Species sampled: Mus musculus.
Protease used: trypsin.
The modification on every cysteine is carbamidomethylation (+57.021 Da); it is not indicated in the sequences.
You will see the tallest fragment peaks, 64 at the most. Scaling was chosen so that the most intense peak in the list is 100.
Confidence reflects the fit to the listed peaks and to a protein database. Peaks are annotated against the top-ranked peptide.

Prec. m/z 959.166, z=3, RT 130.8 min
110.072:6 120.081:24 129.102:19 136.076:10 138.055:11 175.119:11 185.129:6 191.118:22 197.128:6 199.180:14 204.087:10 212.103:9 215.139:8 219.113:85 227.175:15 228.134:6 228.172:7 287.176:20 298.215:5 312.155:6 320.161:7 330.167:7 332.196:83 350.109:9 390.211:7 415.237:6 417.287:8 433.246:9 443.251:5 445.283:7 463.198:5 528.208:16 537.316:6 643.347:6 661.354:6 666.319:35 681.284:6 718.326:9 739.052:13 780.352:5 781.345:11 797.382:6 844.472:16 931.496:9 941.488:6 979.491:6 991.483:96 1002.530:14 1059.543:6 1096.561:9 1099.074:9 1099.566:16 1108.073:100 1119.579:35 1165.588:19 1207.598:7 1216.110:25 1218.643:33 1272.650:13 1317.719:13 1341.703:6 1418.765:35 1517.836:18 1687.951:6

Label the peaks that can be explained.
120.081 imm. F, 175.119 y1, 185.129 int(AI), 191.118 a2, 197.128 int(LT-H2O), 199.180 int(IL-CO), 212.103 int(PN), 215.139 int(LT), 219.113 b2, 227.175 int(IL), 228.172 int(VK), 298.215 int(AIL), 312.155 int(LTD-H2O), 330.167 int(LTD), 332.196 b3, 390.211 y3, 417.287 a4, 443.251 int(ILTD), 445.283 b4, 528.208 int(PNSND), 643.347 b6-H2O, 661.354 b6, 666.319 y5, 781.345 y6, 844.472 y15++, 991.483 y8, 1002.530 y18++, 1059.543 y19++, 1099.074 y20-H2O++, 1099.566 y20-NH3++, 1108.073 y20++, 1119.579 y9, 1165.588 y21++, 1207.598 y22-NH3++, 1216.110 y22++, 1218.643 y10, 1272.650 y23++, 1317.719 y11, 1418.765 y12, 1517.836 y13, 1687.951 y15

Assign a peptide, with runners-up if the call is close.
  FAILTDPNSNDGLVTVVKPIDFETNR (prob. 99%)